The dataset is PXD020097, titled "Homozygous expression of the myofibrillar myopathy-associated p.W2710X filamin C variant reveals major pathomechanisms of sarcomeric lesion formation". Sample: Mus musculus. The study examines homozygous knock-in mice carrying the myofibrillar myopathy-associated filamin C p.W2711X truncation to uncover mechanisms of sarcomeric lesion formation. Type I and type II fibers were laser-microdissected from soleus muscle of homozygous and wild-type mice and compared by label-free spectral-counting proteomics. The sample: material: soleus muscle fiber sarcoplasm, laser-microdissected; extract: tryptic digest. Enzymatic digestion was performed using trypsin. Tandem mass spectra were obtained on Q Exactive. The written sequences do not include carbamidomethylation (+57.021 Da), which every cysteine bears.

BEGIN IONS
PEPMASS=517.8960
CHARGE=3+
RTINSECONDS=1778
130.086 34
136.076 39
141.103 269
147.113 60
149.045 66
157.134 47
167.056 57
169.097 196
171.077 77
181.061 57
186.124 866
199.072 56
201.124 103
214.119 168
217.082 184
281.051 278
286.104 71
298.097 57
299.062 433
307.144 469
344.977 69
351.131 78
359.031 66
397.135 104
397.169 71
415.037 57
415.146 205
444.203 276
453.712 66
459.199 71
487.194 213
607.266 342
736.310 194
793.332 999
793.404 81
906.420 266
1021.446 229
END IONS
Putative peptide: NVESTDIGEYHCK (prob. 99%)
Modified residues: only the fixed ones
Elemental formula: C64H98N18O25S
Monoisotopic mass: 1550.6671 Da
Precursor mass error: -0.6 ppm
Cleavages seen: 9 of 12
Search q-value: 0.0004
Source protein: Titin (Ttn, A2ASS6)
Protein positions: 6466-6478
Organism: Mus musculus
Neutral mass: 1550.666 Da
Order taken from the database: N1-V2, E3-T5
Assigned peaks:
- y6, 793.33
- a2, 186.12
- y2, 307.14
- y4, 607.27
- y3, 444.20
- y7, 906.42
- y8, 1021.45
- int(GEYH), 487.19
- y5, 736.31
- int(ES), 217.08
- b2, 214.12
- y6²⁺, 397.17
- y7²⁺, 453.71
- y1, 147.11
- int(HC), 298.10
- int(ES-H2O), 199.07
- Y immonium, 136.08
- y1-NH3, 130.09